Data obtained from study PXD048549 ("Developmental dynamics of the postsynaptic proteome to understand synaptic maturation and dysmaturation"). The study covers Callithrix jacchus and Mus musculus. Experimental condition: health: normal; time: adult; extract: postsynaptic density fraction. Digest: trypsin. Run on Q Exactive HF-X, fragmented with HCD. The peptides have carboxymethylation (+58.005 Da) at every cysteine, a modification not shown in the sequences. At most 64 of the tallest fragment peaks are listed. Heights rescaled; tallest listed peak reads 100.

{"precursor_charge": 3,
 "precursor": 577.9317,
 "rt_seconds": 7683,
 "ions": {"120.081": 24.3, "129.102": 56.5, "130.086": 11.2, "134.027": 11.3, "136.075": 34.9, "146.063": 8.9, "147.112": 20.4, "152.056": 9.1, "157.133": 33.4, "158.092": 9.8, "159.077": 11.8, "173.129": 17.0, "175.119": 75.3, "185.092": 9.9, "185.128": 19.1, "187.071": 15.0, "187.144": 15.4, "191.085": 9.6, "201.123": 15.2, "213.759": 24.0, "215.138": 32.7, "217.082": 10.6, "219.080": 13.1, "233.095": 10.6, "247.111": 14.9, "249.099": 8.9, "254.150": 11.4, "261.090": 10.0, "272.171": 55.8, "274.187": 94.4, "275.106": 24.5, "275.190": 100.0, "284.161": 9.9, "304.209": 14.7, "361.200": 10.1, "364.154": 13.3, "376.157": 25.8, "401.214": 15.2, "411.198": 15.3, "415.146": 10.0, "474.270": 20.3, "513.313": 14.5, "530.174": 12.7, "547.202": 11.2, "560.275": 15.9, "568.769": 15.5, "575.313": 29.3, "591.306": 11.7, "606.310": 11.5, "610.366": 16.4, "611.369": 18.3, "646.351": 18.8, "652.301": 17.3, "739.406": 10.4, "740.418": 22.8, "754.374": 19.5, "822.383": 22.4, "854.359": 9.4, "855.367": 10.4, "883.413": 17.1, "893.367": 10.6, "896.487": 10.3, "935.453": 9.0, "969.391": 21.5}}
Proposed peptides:
  ASGGGVPSDDDQATGLER [fairly high, 90%]
Formula: C68H110N22O31; Explained intensity: 15%; Backbone bonds with an ion: 6 of 17; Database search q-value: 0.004; Source protein: Cytochrome c oxidase subunit 5B, mitochondrial (COX5B, F7IRX3); Protein positions: 85-102; Organism: Callithrix jacchus
Assigned peaks:
  175.119 y1
  474.270 y4
  575.313 y5
  646.351 y6
  652.301 y12(2+)
  159.077 b2
  158.092 y1-NH3
  411.198 b6-H2O